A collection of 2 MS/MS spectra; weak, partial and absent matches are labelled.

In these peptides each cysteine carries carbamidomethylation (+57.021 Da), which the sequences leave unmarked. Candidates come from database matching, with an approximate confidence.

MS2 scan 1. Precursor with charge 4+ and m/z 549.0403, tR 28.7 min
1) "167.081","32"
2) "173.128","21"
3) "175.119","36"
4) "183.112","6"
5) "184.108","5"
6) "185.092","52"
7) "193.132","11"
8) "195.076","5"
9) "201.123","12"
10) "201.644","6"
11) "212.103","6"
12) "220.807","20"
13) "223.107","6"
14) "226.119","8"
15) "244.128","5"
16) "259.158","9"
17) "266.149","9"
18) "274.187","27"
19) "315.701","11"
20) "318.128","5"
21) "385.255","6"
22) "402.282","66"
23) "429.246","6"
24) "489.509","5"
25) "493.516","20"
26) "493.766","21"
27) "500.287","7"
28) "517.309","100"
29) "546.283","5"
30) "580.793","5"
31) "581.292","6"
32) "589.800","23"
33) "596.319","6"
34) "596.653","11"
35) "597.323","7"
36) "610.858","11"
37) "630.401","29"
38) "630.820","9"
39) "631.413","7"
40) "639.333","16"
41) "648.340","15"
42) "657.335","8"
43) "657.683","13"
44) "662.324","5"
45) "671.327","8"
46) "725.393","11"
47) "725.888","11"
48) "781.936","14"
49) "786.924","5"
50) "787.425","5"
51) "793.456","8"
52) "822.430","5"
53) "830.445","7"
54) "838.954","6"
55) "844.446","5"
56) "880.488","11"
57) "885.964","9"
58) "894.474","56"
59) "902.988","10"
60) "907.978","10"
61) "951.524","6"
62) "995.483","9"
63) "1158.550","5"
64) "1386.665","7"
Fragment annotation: y(1) +R at 175.119, y(2) +V at 274.187, y(3) +K at 402.282, y(3)(2+) at 201.644, y(4) +D at 517.309, y(4)(2+) at 259.158, y(5)(2+) +L at 315.701, y(6) +Y at 793.456, y(7) +S at 880.488, y(8) +A at 951.524, y(10)(2+) +RL at 610.858, y(12)(2+) +ND at 725.393, y(13)(2+) +L at 781.936, y(14)(2+) +N at 838.954, y(15)(2+) +Q at 902.988, b(11)(2+) at 657.335, y(3)-NH3 at 385.255, y(3)-NH3(2+) at 193.132, y(4)-NH3 at 500.287, y(14)-NH3(2+) at 830.445, y(15)-NH3(2+) at 894.474, internal DK at 244.128, y(12)(2+) 13C at 725.888
Leading candidate: [Carbamyl]-ITMQNLNDRLASYLDKVR (prob. 0.45); alternatively [Carbamyl]-LTMQNLNDRLASYLDKVR (prob. 0.45)
These differ only by I and L, which have the same mass.

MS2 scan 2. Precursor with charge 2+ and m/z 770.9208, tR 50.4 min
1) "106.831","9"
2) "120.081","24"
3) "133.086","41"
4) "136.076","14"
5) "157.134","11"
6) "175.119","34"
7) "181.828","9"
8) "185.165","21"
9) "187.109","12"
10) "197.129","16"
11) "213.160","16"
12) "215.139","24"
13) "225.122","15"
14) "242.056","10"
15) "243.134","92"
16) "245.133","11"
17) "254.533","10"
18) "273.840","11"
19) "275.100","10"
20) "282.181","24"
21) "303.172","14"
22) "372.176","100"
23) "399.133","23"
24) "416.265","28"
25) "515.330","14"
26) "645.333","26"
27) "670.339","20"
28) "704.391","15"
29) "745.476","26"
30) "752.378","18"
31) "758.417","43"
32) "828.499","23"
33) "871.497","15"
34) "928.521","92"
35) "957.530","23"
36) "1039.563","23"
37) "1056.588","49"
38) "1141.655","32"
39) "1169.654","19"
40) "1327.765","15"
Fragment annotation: y(1) +R at 175.119, y(3) +LQ at 416.265, y(5) +ND at 645.333, y(6) +I at 758.417, y(7) +L at 871.497, y(8) +G at 928.521, y(9) +Q at 1056.588, y(10) +L at 1169.654, b(2) +[Formyl]-TL at 243.134, b(3) +E at 372.176, b(6) +LQG at 670.339, y(9)-NH3 at 1039.563, b(2)-H2O at 225.122, a(2) at 215.139
Leading candidate: [Formyl]-TLELQGLINDLQR (prob. 0.75); alternatively T[Formyl]LELQGLINDLQR (prob. 0.10)
The peaks do not settle the modification site.

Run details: Digestion enzyme: trypsin. Note that the data were acquired on Q Exactive HF with HCD fragmentation.